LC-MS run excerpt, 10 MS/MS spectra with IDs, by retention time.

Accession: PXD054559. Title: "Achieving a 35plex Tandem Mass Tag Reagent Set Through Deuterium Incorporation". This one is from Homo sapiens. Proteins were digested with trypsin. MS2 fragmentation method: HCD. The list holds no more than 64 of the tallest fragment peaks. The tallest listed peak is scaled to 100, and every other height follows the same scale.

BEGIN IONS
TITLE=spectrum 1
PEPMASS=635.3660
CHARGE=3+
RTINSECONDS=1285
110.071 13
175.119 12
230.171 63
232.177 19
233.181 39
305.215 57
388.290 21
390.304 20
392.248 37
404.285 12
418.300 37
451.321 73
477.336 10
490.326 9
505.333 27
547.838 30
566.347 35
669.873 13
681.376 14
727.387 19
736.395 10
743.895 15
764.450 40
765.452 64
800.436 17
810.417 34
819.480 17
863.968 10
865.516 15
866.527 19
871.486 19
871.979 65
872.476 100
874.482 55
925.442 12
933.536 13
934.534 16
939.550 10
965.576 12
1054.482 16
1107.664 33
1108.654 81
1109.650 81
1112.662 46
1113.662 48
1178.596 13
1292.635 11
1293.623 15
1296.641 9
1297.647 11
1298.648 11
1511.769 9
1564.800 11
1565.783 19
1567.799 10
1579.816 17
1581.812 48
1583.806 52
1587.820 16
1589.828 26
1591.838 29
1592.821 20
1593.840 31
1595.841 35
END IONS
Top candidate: (+304.21)-IK(+304.21)EDEDDK(+304.21)
ID confidence: very strong
Mods: a TMTpro tag on the N-terminus, a TMTpro tag on K2 and a TMTpro tag on K8
Precursor error: +2.2 ppm
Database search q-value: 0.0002
Residues whose order the peaks leave open: none
Annotation:
* 305.215 = tag ion
* 390.304 = a1
* 418.300 = b1
* 451.321 = y1
* 490.326 = b3++
* 547.838 = b4++
* 566.347 = y2
* 669.873 = b6++
* 681.376 = y3
* 727.387 = b7++
* 743.895 = y7++
* 810.417 = y4
* 925.442 = y5
* 1054.482 = y6

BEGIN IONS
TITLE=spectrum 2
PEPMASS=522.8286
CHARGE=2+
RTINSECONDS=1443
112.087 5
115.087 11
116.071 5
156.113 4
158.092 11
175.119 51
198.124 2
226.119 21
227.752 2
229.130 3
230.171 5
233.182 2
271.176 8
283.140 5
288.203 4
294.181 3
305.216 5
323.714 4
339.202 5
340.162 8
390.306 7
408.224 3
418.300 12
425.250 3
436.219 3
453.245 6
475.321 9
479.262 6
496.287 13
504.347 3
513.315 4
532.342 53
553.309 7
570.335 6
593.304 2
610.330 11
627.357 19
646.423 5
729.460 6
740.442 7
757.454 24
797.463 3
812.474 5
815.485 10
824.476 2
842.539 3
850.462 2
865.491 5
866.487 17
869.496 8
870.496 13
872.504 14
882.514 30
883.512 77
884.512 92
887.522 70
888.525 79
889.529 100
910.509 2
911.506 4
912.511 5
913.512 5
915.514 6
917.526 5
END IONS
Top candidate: (+304.21)-LGGPQLR
ID confidence: very strong
Mods: a TMTpro tag on the N-terminus
Precursor error: +1.4 ppm
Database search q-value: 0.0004
Residues whose order the peaks leave open: P4-Q5
Annotation:
* 112.087 = immonium R-NH3
* 158.092 = y1-NH3
* 175.119 = y1
* 271.176 = y2-NH3
* 283.140 = internal GPQ
* 288.203 = y2
* 305.216 = tag ion
* 339.202 = internal PQL
* 340.162 = internal GGPQ
* 390.306 = a1
* 418.300 = b1
* 475.321 = b2
* 496.287 = y4-NH3
* 504.347 = a3
* 513.315 = y4
* 532.342 = b3
* 553.309 = y5-NH3
* 570.335 = y5
* 610.330 = y6-NH3
* 627.357 = y6
* 729.460 = a5
* 757.454 = b5

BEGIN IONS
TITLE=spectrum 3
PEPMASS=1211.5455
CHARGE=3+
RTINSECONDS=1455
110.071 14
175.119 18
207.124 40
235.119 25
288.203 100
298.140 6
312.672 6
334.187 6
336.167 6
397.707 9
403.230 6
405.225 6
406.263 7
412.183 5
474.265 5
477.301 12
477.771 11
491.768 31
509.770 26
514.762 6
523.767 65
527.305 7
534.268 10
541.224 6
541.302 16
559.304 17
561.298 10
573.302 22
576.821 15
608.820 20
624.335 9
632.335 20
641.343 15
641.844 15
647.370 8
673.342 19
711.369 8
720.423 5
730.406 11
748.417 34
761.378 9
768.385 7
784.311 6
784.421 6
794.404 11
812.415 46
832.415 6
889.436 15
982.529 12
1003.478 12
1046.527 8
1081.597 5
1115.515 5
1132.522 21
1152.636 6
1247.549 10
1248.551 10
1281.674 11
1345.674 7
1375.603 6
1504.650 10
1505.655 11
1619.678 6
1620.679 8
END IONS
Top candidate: (+304.21)-TAM(+15.99)STPHVAEPAENEQDEQDENGAEASADLR
ID confidence: very strong
Mods: a TMTpro tag on the N-terminus and oxidation on M3
Precursor error: +0.2 ppm
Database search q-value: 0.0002
Residues whose order the peaks leave open: P6-H7, P11-Q16
Annotation:
* 110.071 = immonium H
* 175.119 = y1
* 207.124 = internal PH-CO
* 235.119 = internal PH
* 288.203 = y2
* 298.140 = internal AEP
* 334.187 = internal PHV
* 336.167 = internal TPH
* 403.230 = y3
* 405.225 = internal PHVA
* 406.263 = b1
* 412.183 = internal PAEN
* 474.265 = y4
* 477.301 = b2
* 514.762 = b7-H2O++
* 523.767 = b7++
* 534.268 = internal PHVAE
* 541.224 = internal PAENE
* 561.298 = y5
* 573.302 = b8++
* 608.820 = b9++
* 624.335 = b3
* 632.335 = y6
* 647.370 = b4-CH4SO
* 673.342 = b10++
* 711.369 = b4
* 748.417 = b5-CH4SO
* 761.378 = y7
* 784.421 = a5
* 794.404 = b5-H2O
* 812.415 = b5
* 832.415 = y8
* 889.436 = y9
* 982.529 = b7-CH4SO
* 1003.478 = y10
* 1046.527 = b7
* 1081.597 = b8-CH4SO
* 1132.522 = y11
* 1152.636 = b9-CH4SO
* 1247.549 = y12
* 1248.551 = y12 iso1
* 1281.674 = b10-CH4SO
* 1345.674 = b10
* 1375.603 = y13
* 1504.650 = y14
* 1505.655 = y14 iso1
* 1619.678 = y15
* 1620.679 = y15 iso1

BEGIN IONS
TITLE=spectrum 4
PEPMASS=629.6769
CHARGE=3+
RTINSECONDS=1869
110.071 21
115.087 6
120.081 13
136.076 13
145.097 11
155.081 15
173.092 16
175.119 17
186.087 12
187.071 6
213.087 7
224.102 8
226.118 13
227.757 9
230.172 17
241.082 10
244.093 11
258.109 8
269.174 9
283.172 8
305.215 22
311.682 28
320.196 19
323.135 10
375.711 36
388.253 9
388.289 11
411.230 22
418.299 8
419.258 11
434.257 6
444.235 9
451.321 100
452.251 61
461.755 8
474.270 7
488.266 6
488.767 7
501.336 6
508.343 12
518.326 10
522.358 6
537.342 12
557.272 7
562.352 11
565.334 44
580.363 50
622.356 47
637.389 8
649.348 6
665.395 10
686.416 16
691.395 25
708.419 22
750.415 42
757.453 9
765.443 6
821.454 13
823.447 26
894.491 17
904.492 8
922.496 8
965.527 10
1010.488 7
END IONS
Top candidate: (+304.21)-M(+15.99)IGQATAADQEK(+304.21)
ID confidence: very strong
Mods: a TMTpro tag on the N-terminus, oxidation on M1 and a TMTpro tag on K12
Precursor error: +1.3 ppm
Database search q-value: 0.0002
Residues whose order the peaks leave open: none
Annotation:
* 145.097 = internal AT-CO
* 155.081 = internal AT-H2O
* 173.092 = internal AT
* 186.087 = internal GQ
* 187.071 = internal AD
* 244.093 = internal DQ
* 258.109 = internal QE
* 305.215 = tag ion
* 451.321 = y1
* 452.251 = b1
* 501.336 = b2-CH4SO
* 537.342 = a2
* 562.352 = y2-H2O
* 565.334 = b2
* 580.363 = y2
* 622.356 = b3
* 686.416 = b4-CH4SO
* 691.395 = y3-NH3
* 708.419 = y3
* 750.415 = b4
* 757.453 = b5-CH4SO
* 821.454 = b5
* 823.447 = y4
* 894.491 = y5
* 904.492 = b6-H2O
* 922.496 = b6
* 965.527 = y6

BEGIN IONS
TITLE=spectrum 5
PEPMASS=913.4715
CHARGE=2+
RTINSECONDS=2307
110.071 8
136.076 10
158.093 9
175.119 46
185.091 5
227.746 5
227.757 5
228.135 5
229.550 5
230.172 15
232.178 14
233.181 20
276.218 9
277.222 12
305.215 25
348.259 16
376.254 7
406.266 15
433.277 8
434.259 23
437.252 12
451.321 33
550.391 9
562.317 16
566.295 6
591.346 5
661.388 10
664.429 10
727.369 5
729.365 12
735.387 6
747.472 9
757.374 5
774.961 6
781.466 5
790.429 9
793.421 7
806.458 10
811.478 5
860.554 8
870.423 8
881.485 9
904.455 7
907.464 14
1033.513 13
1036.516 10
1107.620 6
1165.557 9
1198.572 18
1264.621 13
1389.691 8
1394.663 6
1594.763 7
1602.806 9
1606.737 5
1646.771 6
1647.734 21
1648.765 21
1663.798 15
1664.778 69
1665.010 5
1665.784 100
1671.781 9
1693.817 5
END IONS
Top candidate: (+304.21)-QEVEENLNEVYR
ID confidence: very strong
Mods: a TMTpro tag on the N-terminus
Precursor error: +5.8 ppm
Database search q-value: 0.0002
Residues whose order the peaks leave open: L7-N8, V10-Y11
Annotation:
* 136.076 = immonium Y
* 158.093 = y1-NH3
* 175.119 = y1
* 305.215 = tag ion
* 433.277 = b1
* 437.252 = y3
* 562.317 = b2
* 566.295 = y4
* 661.388 = b3
* 790.429 = b4
* 793.421 = y6
* 904.455 = p-H2O++
* 907.464 = y7
* 1033.513 = b6
* 1036.516 = y8
* 1165.557 = y9
* 1264.621 = y10
* 1389.691 = b9

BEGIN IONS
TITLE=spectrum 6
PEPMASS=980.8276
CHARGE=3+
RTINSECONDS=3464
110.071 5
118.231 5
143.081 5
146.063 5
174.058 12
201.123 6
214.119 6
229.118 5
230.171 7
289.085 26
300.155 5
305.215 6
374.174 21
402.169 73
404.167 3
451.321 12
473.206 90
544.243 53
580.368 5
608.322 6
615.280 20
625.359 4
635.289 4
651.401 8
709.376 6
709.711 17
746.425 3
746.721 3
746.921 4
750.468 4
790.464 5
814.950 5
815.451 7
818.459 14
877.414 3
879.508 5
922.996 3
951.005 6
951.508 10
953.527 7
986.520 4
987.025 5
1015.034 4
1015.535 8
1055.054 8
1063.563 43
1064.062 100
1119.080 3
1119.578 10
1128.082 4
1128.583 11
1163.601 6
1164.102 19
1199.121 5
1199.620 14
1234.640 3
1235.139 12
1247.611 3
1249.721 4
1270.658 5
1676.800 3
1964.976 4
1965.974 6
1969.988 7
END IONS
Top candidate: (+42.01)-MDLAAAAEPGAGSQHLEVRDEVAEK(+304.21)
ID confidence: very strong
Mods: acetylation on the N-terminus and a TMTpro tag on K25
Precursor error: -0.3 ppm
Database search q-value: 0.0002
Residues whose order the peaks leave open: G12-Q14, L16-E17, V18-D20
Annotation:
* 110.071 = immonium H
* 143.081 = internal AA
* 146.063 = a1
* 174.058 = b1
* 201.123 = internal DL-CO
* 214.119 = internal AAA
* 229.118 = internal DL
* 289.085 = b2
* 300.155 = internal DLA
* 305.215 = tag ion
* 374.174 = a3
* 402.169 = b3
* 451.321 = y1
* 473.206 = b4
* 544.243 = b5
* 580.368 = y2
* 615.280 = b6
* 625.359 = y8++
* 651.401 = y3
* 746.425 = y10++
* 746.921 = y10++ iso1
* 750.468 = y4
* 814.950 = y11++
* 815.451 = y11++ iso1
* 879.508 = y5
* 951.005 = y14++
* 951.508 = y14++ iso1
* 986.520 = y15++
* 987.025 = y15++ iso1
* 1015.034 = y16++
* 1015.535 = y16++ iso1
* 1055.054 = y17-NH3++
* 1063.563 = y17++
* 1064.062 = y17++ iso1
* 1119.080 = y18-H2O++
* 1119.578 = y18-NH3++
* 1128.082 = y18++
* 1128.583 = y18++ iso1
* 1163.601 = y19++
* 1199.121 = y20++
* 1199.620 = y20++ iso1
* 1234.640 = y21++

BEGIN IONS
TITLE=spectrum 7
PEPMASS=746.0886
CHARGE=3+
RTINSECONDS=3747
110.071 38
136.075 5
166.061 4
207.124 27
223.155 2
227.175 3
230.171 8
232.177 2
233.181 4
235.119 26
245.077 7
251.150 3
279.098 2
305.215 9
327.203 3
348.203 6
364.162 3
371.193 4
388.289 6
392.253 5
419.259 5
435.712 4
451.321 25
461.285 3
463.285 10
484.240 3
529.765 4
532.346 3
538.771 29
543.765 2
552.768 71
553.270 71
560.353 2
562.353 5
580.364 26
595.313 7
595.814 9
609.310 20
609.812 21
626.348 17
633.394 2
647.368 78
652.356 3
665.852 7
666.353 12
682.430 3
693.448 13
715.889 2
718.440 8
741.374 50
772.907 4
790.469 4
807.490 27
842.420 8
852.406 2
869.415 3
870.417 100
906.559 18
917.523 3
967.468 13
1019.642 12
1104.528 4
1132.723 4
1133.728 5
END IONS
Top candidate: (+304.21)-SAYDEPHLLVNIEK(+304.21)
ID confidence: very strong
Mods: a TMTpro tag on the N-terminus and a TMTpro tag on K14
Precursor error: +1.9 ppm
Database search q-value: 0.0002
Residues whose order the peaks leave open: S1-A2
Annotation:
* 110.071 = immonium H
* 136.075 = immonium Y
* 207.124 = internal PH-CO
* 223.155 = internal HL-CO
* 227.175 = internal LL
* 235.119 = internal PH
* 245.077 = internal DE
* 251.150 = internal HL
* 279.098 = internal YD
* 305.215 = tag ion
* 327.203 = internal LVN
* 348.203 = internal PHL
* 364.162 = internal EPH
* 451.321 = y1
* 461.285 = internal PHLL
* 463.285 = b2
* 543.765 = b7-H2O++
* 552.768 = b7++
* 553.270 = b7++ iso1
* 560.353 = internal PHLLV
* 562.353 = y2-H2O
* 580.364 = y2
* 609.310 = b8++
* 609.812 = b8++ iso1
* 626.348 = b3
* 665.852 = b9++
* 693.448 = y3
* 741.374 = b4
* 790.469 = y4-NH3
* 807.490 = y4
* 842.420 = a5
* 852.406 = b5-H2O
* 870.417 = b5
* 906.559 = y5
* 967.468 = b6
* 1019.642 = y6
* 1104.528 = b7
* 1132.723 = y7
* 1133.728 = y7 iso1

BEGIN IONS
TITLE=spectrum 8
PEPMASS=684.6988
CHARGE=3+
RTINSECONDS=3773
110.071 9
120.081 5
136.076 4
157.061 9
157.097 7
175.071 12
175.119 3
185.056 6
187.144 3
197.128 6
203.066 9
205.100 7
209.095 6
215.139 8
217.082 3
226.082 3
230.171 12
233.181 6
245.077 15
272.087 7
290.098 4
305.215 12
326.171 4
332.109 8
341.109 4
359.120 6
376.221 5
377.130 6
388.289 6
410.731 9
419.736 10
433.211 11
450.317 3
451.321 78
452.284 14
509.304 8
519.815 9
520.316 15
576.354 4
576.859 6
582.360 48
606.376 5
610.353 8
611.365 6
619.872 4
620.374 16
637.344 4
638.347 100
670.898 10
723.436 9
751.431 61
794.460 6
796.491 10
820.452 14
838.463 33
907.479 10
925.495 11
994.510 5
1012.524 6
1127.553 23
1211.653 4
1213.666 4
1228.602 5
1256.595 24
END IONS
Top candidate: (+304.21)-FGEISSSDEITMK(+304.21)
ID confidence: very strong
Mods: a TMTpro tag on the N-terminus and a TMTpro tag on K13
Precursor error: +0.2 ppm
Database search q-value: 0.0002
Residues whose order the peaks leave open: I10-T11
Annotation:
* 120.081 = immonium F
* 157.061 = internal SS-H2O
* 175.071 = internal SS
* 185.056 = internal SD-H2O
* 187.144 = internal IT-CO
* 197.128 = internal IT-H2O
* 203.066 = internal SD
* 215.139 = internal IT
* 217.082 = internal DE-CO
* 245.077 = internal DE
* 272.087 = internal SSD-H2O
* 290.098 = internal SSD
* 305.215 = tag ion
* 332.109 = internal SDE
* 377.130 = internal SSSD
* 451.321 = y1
* 452.284 = b1
* 509.304 = b2
* 582.360 = y2
* 610.353 = a3
* 638.347 = b3
* 723.436 = a4
* 751.431 = b4
* 796.491 = y4
* 820.452 = b5-H2O
* 838.463 = b5
* 907.479 = b6-H2O
* 925.495 = b6
* 994.510 = b7-H2O
* 1012.524 = b7
* 1127.553 = b8
* 1228.602 = a9
* 1256.595 = b9

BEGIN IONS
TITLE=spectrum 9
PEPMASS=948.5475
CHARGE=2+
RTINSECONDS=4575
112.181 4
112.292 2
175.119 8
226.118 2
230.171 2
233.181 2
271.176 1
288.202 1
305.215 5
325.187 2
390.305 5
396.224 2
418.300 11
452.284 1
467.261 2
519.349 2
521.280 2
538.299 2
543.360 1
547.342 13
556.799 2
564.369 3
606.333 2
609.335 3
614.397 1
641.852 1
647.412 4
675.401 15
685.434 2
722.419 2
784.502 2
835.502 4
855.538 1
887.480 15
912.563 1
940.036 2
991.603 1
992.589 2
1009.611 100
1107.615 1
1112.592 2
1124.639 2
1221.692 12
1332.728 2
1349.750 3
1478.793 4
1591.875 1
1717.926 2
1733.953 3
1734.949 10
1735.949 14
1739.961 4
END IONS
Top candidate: (+304.21)-LEQPDPGAVAAAAILR
ID confidence: very strong
Mods: a TMTpro tag on the N-terminus
Precursor error: +0.2 ppm
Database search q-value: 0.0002
Residues whose order the peaks leave open: A12-I14
Annotation:
* 175.119 = y1
* 226.118 = internal QP
* 271.176 = y2-NH3
* 288.202 = y2
* 305.215 = tag ion
* 325.187 = internal PGAV
* 390.305 = a1
* 396.224 = internal PGAVA
* 418.300 = b1
* 467.261 = internal PGAVAA
* 519.349 = a2
* 543.360 = y5
* 547.342 = b2
* 614.397 = y6
* 675.401 = b3
* 685.434 = y7
* 784.502 = y8
* 855.538 = y9
* 887.480 = b5
* 912.563 = y10
* 940.036 = p-NH3++
* 992.589 = y11-NH3
* 1009.611 = y11
* 1107.615 = y12-NH3
* 1112.592 = b8
* 1124.639 = y12
* 1221.692 = y13
* 1332.728 = y14-NH3
* 1349.750 = y14
* 1478.793 = y15
* 1591.875 = b14-NH3

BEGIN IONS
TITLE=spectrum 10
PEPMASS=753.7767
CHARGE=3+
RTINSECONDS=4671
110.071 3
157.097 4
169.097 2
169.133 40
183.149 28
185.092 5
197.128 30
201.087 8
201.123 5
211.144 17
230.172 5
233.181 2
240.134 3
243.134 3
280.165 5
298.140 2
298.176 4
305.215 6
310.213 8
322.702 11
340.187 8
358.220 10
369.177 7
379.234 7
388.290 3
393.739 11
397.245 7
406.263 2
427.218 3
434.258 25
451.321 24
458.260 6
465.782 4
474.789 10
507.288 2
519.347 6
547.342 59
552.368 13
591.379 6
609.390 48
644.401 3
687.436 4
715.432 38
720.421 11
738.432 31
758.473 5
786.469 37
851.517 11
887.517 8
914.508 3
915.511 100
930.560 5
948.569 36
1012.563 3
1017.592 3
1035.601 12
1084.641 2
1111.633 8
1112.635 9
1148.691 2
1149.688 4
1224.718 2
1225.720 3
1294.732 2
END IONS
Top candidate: (+304.21)-ELPAAEPVLSPLEGTK(+304.21)
ID confidence: very strong
Mods: a TMTpro tag on the N-terminus and a TMTpro tag on K16
Precursor error: +2.8 ppm
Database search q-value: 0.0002
Residues whose order the peaks leave open: P3-A4
Annotation:
* 157.097 = internal SP-CO
* 169.097 = internal PA
* 169.133 = internal PV-CO
* 183.149 = internal LP-CO
* 185.092 = internal SP
* 197.128 = internal PV
* 201.087 = internal AE
* 201.123 = internal LS
* 211.144 = internal LP
* 240.134 = internal PAA
* 243.134 = internal LE
* 280.165 = internal LSP-H2O
* 298.140 = internal AEP
* 298.176 = internal LSP
* 305.215 = tag ion
* 310.213 = internal PVL
* 340.187 = internal PLE
* 369.177 = internal PAAE
* 397.245 = internal PVLS
* 406.263 = a1
* 427.218 = internal SPLE
* 434.258 = b1
* 451.321 = y1
* 465.782 = y6-H2O++
* 474.789 = y6++
* 519.347 = a2
* 547.342 = b2
* 552.368 = y2
* 591.379 = y3-H2O
* 609.390 = y3
* 687.436 = a4
* 715.432 = b4
* 720.421 = y4-H2O
* 738.432 = y4
* 758.473 = a5
* 786.469 = b5
* 851.517 = y5
* 887.517 = a6
* 915.511 = b6
* 930.560 = y6-H2O
* 948.569 = y6
* 1012.563 = b7
* 1017.592 = y7-H2O
* 1035.601 = y7
* 1111.633 = b8
* 1112.635 = b8 iso1
* 1148.691 = y8
* 1224.718 = b9